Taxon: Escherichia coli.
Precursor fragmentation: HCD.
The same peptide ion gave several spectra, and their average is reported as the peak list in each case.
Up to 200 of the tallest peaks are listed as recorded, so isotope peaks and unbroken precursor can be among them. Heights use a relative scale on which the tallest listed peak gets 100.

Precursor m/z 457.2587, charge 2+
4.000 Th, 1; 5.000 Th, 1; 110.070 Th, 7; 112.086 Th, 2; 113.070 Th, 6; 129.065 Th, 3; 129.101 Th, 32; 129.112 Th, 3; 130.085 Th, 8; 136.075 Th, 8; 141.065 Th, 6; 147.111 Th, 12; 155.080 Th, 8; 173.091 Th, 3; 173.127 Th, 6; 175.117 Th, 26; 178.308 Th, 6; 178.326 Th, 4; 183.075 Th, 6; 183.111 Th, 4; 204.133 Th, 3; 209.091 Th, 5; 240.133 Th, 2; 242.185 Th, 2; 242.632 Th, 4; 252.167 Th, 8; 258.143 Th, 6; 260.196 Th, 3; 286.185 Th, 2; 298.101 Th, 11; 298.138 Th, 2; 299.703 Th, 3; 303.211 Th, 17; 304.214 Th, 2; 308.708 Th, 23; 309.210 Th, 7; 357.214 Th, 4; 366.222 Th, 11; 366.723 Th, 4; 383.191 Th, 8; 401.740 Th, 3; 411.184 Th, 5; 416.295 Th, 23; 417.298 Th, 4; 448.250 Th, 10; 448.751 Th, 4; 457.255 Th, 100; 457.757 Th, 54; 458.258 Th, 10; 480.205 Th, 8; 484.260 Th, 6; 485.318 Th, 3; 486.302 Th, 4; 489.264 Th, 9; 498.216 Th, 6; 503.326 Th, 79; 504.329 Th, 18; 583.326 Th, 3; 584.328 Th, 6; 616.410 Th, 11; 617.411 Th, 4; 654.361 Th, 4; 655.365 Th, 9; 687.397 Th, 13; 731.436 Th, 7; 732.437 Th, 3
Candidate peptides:
- E[-18.0106]ADLSLKR, probability 99%
PTMs: cyclisation to pyroglutamate on E1
Molecular formula: C39H68N12O13
Calculated monoisotopic mass: 912.5029 Da
Matched intensity: 74%
From protein: Phenylalanine--tRNA ligase beta subunit (pheT, P07395)
Stretches of unproven order: none
Peak labels:
y1: 175.117
y2: 303.211
y3: 416.295
y4: 503.326
y4(2+): 252.167
y5: 616.410
y5(2+): 308.708
y6: 731.436
y6(2+): 366.222
y7(2+): 401.740
b2: 183.075
b3: 298.101
b4: 411.184
b5: 498.216
y2-NH3: 286.185
y4-H2O: 485.318
y4-NH3: 486.302
y5-H2O(2+): 299.703
y6-H2O(2+): 357.214
b5-H2O: 480.205
a2: 155.080
a4: 383.191
precursor-H2O(2+): 448.250
precursor(2+): 457.255
int. LK: 242.185
immonium R-NH3: 112.086
immonium R: 129.112
y2 M+1: 304.214
y5(2+) M+1: 309.210
y6(2+) M+1: 366.723
y3 M+1: 417.298
precursor-H2O(2+) M+1: 448.751
precursor(2+) M+1: 457.757
precursor(2+) M+2: 458.258
y4 M+1: 504.329
y5 M+1: 617.411
y6 M+1: 732.437